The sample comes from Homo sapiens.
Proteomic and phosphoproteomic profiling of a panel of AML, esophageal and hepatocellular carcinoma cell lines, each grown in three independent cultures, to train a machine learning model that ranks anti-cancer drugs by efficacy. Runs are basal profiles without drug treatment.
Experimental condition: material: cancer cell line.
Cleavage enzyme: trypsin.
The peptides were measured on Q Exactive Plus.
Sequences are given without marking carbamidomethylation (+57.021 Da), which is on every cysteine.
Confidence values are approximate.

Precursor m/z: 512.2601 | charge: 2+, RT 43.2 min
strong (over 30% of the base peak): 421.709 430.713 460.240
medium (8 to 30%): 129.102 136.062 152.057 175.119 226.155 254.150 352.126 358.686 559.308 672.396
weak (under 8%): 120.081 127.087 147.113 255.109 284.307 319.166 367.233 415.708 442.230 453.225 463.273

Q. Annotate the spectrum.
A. 129.10 [y(1)-H2O], 147.11 [y(1)], 254.15 [b(3)-H3PO4], 352.13 [b(3)], 367.23 [b(4)-H3PO4], 442.23 [y(4)-H2O], 460.24 [y(4)], 463.27 [precursor-H3PO4²⁺], 559.31 [y(5)], 672.40 [y(6)]

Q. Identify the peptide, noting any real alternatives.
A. S[Phospho]AILVPSEK (confident)